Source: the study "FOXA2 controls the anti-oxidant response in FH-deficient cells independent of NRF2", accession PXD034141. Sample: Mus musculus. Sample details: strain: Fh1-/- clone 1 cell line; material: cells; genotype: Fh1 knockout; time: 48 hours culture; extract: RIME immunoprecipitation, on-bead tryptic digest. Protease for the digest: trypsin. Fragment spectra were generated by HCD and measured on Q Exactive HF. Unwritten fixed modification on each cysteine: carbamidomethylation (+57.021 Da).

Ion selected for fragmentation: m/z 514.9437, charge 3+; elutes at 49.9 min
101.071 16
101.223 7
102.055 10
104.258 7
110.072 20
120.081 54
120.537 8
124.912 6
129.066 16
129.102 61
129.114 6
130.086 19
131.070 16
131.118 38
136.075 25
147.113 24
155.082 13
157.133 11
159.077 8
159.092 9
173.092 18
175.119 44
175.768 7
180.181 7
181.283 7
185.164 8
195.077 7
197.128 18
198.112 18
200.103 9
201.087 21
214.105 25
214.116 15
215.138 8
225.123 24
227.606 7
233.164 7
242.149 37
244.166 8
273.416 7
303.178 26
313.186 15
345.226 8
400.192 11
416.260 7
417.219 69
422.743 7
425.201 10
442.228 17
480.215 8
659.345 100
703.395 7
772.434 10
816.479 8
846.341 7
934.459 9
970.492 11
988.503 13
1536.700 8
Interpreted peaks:
| m/z | ion |
|---|---|
| 175.119 | y1 +R |
| 303.178 | y2 +Q |
| 417.219 | y3 +N |
| 659.345 | y4 +K[+114.0317] |
| 772.434 | y5 +L |
| 988.503 | y7 +DT |
| 242.149 | b2 +LQ |
| 313.186 | b3 +A |
| 442.228 | b4 +E |
| 400.192 | y3-NH3 |
| 970.492 | y7-H2O |
| 225.123 | b2-NH3 |
| 425.201 | b4-NH3 |
| 101.071 | imm. Q |
| 102.055 | imm. E |
| 129.114 | imm. R |
Putative IDs:
1) LQAEIDTLK[+114.0317]NQR: 90%
PTMs: glutarylation on K9
Formula: C65H111N19O24
Precursor error: +2.8 ppm
Intensity explained: 41%
Bond coverage: 9 of 11
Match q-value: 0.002
Protein's organism: Mus musculus
Residues whose order the peaks leave open: L1-Q2, D6-T7